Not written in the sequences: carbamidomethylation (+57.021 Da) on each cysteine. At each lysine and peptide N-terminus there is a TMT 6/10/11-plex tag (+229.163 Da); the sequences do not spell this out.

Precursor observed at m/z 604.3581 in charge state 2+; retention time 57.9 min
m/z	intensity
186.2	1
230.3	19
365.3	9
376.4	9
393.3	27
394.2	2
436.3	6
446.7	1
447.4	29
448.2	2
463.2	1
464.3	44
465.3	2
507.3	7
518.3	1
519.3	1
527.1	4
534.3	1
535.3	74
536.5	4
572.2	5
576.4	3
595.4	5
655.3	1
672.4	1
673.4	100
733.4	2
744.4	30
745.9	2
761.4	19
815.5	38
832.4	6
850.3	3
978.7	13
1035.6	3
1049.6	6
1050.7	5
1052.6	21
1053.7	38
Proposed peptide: YAAPEAK (confidence 99%)
Formula: C50[13C]8H92N10[15N]2O15; Intensity explained: 77%; Bonds covered: 6 of 6; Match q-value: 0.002; Protein's organism: Paratrimastix pyriformis; Precursor neutral mass: 1206.702 Da; Order not shown by the fragments: none
Annotation:
186.2	1	?
230.3	19	?
365.3	9	a1
376.4	9	y1
393.3	27	b1
394.2	2	b1 13C
436.3	6	a2
446.7	1	?
447.4	29	y2
448.2	2	y2 13C
463.2	1	?
464.3	44	b2
465.3	2	b2 13C
507.3	7	a3
518.3	1	?
519.3	1	?
527.1	4	?
534.3	1	?
535.3	74	b3
536.5	4	b3 13C
572.2	5	?
576.4	3	y3
595.4	5	prec-18(2+)
655.3	1	?
672.4	1	?
673.4	100	y4
733.4	2	a5
744.4	30	y5
745.9	2	?
761.4	19	b5
815.5	38	y6
832.4	6	b6
850.3	3	?
978.7	13	?
1035.6	3	?
1049.6	6	?
1050.7	5	?
1052.6	21	?
1053.7	38	?

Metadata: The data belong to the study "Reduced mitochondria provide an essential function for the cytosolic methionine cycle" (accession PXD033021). Taxon: Paratrimastix pyriformis. The sample: material: cells; tmt channels: differential centrifugation subcellular fractions (LOPIT). Protein cleavage by trypsin. Fragmentation by CID; spectra measured on Orbitrap Fusion. Fragment m/z values are accurate only to about 0.5.